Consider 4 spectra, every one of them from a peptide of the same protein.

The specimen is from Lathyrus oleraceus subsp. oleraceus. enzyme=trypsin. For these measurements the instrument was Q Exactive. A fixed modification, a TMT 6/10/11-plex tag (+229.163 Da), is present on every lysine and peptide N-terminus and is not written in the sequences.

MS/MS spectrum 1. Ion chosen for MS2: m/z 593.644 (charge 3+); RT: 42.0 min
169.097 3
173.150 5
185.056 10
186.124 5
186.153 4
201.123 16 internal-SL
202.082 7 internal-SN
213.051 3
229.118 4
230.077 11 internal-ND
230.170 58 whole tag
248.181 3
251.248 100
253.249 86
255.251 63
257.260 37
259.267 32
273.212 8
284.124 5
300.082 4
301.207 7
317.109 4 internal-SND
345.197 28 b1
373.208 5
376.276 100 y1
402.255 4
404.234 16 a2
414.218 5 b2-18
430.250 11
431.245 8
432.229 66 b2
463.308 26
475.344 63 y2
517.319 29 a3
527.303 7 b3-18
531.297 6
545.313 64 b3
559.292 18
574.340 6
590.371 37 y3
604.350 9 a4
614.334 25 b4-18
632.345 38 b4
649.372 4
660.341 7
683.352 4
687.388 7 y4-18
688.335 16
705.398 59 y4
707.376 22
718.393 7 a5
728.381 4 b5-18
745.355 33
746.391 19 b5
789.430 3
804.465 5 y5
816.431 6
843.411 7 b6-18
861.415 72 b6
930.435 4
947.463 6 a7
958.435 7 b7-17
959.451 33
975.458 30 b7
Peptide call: DSLSNDNVDDVK
Probability: 0.99

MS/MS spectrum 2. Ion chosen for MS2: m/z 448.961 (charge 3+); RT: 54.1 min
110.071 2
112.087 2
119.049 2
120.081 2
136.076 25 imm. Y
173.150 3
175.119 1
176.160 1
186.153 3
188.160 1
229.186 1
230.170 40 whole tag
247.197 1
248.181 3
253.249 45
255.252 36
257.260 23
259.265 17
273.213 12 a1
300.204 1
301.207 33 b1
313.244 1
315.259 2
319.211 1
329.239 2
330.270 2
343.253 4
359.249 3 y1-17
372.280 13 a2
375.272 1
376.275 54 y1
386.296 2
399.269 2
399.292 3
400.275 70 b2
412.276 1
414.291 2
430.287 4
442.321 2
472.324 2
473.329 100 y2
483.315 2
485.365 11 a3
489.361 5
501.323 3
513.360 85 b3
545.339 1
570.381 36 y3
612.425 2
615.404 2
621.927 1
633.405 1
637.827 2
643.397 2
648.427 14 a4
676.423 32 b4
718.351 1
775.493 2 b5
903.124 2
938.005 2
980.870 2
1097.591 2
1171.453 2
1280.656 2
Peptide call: AVLYVPPK
Probability: 0.99

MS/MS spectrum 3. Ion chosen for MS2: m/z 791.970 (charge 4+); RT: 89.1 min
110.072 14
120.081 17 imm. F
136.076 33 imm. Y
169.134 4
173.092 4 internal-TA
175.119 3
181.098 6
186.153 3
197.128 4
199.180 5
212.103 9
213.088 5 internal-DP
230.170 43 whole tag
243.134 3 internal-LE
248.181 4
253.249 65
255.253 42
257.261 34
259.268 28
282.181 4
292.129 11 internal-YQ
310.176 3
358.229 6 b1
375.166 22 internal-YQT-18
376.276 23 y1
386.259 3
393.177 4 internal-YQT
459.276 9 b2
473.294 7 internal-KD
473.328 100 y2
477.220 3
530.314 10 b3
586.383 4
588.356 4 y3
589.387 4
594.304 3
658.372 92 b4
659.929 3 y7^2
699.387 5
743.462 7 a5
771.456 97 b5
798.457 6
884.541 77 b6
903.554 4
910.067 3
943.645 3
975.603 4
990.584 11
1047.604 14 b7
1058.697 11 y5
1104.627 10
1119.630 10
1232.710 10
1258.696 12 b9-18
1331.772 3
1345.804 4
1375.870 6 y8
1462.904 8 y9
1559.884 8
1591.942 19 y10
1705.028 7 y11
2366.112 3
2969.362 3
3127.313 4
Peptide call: QTAQLIYQTALLESGFLLKDPK
Probability: 0.99

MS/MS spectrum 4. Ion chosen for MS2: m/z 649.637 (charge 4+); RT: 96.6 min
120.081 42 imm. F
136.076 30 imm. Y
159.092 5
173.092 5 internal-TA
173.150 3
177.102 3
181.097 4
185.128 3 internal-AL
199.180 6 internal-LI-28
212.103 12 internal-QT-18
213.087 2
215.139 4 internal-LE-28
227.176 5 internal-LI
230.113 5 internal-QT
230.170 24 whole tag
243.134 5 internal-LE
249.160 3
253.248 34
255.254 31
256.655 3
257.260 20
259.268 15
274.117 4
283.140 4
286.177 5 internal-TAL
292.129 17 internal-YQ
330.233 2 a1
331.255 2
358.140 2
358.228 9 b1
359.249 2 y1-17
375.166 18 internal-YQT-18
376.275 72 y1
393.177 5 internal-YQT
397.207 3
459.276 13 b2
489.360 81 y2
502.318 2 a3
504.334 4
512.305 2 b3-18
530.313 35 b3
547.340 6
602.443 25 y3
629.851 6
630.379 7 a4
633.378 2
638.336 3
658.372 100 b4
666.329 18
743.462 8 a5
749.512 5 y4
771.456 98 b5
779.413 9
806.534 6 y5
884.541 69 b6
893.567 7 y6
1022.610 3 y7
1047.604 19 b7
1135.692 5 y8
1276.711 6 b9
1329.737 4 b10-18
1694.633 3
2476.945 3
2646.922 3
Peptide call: QTAQLIYQTALLESGFLLK
Probability: 0.99

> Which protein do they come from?
Endoplasmin homolog (KIW84_060072, A0A9D4VYL1, Pisum sativum).

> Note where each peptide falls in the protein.
AVLYVPPK (395-402), DSLSNDNVDDVK (652-663), QTAQLIYQTALLESGFLLK (737-755), QTAQLIYQTALLESGFLLKDPK (737-758).

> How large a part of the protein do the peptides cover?
Of 817 residues, they cover 42 (5%).